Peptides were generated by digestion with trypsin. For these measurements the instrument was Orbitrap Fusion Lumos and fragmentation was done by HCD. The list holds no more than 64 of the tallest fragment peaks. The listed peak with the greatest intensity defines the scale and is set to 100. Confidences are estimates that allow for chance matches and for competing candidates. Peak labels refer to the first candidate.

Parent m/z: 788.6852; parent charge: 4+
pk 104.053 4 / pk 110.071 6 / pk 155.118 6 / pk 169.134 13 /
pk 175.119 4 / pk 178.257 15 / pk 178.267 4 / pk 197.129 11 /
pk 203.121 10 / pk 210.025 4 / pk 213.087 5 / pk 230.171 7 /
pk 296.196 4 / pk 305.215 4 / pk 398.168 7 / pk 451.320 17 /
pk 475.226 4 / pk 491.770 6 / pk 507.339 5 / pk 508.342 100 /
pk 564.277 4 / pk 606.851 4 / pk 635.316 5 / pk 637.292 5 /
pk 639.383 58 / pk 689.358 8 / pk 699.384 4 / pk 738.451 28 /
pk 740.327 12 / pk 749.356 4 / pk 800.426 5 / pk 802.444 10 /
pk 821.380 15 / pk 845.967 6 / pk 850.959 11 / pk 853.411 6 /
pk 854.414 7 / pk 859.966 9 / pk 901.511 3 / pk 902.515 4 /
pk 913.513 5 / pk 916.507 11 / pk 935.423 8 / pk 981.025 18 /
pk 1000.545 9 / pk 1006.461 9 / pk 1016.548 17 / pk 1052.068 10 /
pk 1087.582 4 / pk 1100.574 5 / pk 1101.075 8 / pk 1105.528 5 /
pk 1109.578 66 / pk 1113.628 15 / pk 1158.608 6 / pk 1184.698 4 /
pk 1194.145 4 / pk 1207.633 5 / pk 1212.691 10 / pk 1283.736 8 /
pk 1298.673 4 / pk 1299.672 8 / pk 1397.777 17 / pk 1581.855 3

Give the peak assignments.
immonium M at 104.053 | immonium H at 110.071 | PV-28 internal at 169.134 | PV internal at 197.129 | DP internal at 213.087 | PVV internal at 296.196 | intact tag at 305.215 | y(1) at 451.320 | b(9)-18^2+ at 491.770 | y(2) at 508.342 | PSHLE internal at 564.277 | b(11)^2+ at 606.851 | PSHLEA internal at 635.316 | y(3) at 639.383 | b(6) at 699.384 | y(4) at 738.451 | b(7) at 800.426 | b(16)-18^2+ at 850.959 | b(16)^2+ at 859.966 | b(8) at 913.513 | b(17)^2+ at 916.507 | b(18)^2+ at 981.025 | b(9) at 1000.545 | b(19)^2+ at 1016.548 | b(20)^2+ at 1052.068 | b(21)-18^2+ at 1100.574 | b(21)-17^2+ at 1101.075 | b(21)^2+ at 1109.578 | b(10) at 1113.628 | a(11) at 1184.698 | b(23)^2+ at 1207.633 | b(11) at 1212.691 | b(12) at 1283.736 | b(13) at 1397.777 | b(15) at 1581.855

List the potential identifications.
VTDRNITLSLVANPSHLEAADPVVMGK[+304.2071] (0.99)

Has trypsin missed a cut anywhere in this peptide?
Missed cleavages: 1; C-terminal to R4.

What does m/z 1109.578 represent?
Assignment for m/z 1109.578: b(21)^2+, i.e. the first 21 residues (VTDRNITLSLVANPSHLEAAD), charge 2+.

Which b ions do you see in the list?
b6, b7, b8, b9, b10, b11, b12, b13, b15, b16, b17, b18, b19, b20, b21 and b23.

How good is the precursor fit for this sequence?
That is an error of +2.7 ppm, since the calculated m/z is 788.6831.